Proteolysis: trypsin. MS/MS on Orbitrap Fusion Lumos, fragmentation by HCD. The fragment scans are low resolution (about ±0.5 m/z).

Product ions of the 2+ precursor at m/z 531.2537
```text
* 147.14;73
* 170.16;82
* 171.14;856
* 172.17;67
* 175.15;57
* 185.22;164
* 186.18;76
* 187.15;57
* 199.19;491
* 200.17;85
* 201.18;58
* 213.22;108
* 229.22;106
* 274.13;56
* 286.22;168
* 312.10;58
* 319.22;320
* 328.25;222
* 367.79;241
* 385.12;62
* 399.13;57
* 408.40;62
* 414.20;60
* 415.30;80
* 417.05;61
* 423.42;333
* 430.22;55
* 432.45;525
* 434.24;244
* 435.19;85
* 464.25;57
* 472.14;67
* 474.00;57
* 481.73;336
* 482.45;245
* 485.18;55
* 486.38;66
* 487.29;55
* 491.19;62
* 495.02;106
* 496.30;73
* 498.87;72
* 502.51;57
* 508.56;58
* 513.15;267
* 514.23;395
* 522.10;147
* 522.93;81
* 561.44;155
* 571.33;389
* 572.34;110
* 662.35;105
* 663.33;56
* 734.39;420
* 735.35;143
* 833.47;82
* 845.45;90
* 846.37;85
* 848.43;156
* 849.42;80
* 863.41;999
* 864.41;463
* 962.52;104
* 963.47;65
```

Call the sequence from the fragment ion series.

A precursor at m/z 531.2537 with charge 2+ means a neutral mass of 1060.493 Da.

Stepping through the y ions from the C-terminus, beginning from water plus a proton (19.018):
y1 175.15: +156.13 = R
y3 319.22: +144.07 = a gap that could be G + S
y4 434.24: +115.02 = D
y5 571.33: +137.09 = H
y6 734.39: +163.06 = Y
y7 863.41: +129.02 = E
y8 962.52: +99.11 = V
From the final y ion to the whole peptide (MH+): 98.98 = V

b-ion ladder, read starting at the N-terminus, from a single proton (1.007):
b2 199.19: +198.18 = a gap that could be P + T, or V + V
b3 328.25: +129.06 = E
b4 491.19: +162.94 = Y

These singly charged ions give only part of the sequence: VVEYHD[144.07 Da]R.

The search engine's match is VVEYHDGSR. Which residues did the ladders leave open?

- GS: calculated 144.053, observed 144.07
Total: 1060.494 Da calculated, 1060.493 Da from the precursor.

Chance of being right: 0.99
Peak annotations: 171.14 -> a2 | 175.15 -> y1 | 199.19 -> b2 | 286.22 -> y5++ | 319.22 -> y3 | 328.25 -> b3 | 367.79 -> y6++ | 423.42 -> y7-H2O++ | 432.45 -> y7++ | 434.24 -> y4 | 435.19 -> y4 iso1 | 481.73 -> y8++ | 491.19 -> b4 | 522.10 -> precursor-H2O++ | 571.33 -> y5 | 572.34 -> y5 iso1 | 734.39 -> y6 | 735.35 -> y6 iso1 | 845.45 -> y7-H2O | 863.41 -> y7 | 864.41 -> y7 iso1 | 962.52 -> y8 | 963.47 -> y8 iso1